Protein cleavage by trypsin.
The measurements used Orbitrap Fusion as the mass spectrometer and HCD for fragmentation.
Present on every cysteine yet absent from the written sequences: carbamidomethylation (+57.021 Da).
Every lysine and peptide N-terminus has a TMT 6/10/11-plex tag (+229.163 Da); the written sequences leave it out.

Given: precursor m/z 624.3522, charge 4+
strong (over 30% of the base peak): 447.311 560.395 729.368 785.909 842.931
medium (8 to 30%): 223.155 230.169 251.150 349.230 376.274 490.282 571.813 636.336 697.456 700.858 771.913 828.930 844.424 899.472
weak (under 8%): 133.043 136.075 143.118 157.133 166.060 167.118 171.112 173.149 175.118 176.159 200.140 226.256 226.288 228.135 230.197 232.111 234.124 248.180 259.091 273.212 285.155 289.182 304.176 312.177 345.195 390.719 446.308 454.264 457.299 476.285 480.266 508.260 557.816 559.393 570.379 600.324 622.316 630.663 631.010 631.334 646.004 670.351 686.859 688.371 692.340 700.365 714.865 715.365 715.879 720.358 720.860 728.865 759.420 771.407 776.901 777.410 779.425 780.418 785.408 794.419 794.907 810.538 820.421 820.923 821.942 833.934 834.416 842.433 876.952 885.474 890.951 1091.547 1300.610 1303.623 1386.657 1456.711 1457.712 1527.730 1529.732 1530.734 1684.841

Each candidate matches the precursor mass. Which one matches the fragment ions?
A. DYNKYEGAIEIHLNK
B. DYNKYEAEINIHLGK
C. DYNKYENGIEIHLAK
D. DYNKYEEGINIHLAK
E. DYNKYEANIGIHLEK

Answer: D
Match counts for b and y ions: 9 for A, 7 for B, 15 for C, 17 for D and 9 for E.

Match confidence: 99%
Ions assigned: [(376.274, "y1"), (447.311, "y2"), (560.395, "y3"), (697.456, "y4"), (349.230, "y4(2+)"), (810.538, "y5"), (345.195, "b1"), (508.260, "b2"), (490.282, "b4(2+)"), (571.813, "b5(2+)"), (636.336, "b6(2+)"), (700.858, "b7(2+)"), (729.368, "b8(2+)"), (785.909, "b9(2+)"), (1684.841, "b10"), (842.931, "b10(2+)"), (899.472, "b11(2+)"), (692.340, "b7-NH3(2+)"), (720.358, "b8-H2O(2+)"), (720.860, "b8-NH3(2+)"), (776.901, "b9-H2O(2+)"), (834.416, "b10-NH3(2+)"), (890.951, "b11-NH3(2+)"), (480.266, "a2"), (143.118, "int(GI-CO)"), (171.112, "int(GI)"), (200.140, "int(IN-CO)"), (223.155, "int(IH-CO)"), (228.135, "int(IN)"), (251.150, "int(IH)"), (259.091, "int(EE)"), (285.155, "int(GIN)"), (136.075, "Y immonium"), (230.169, "whole tag")]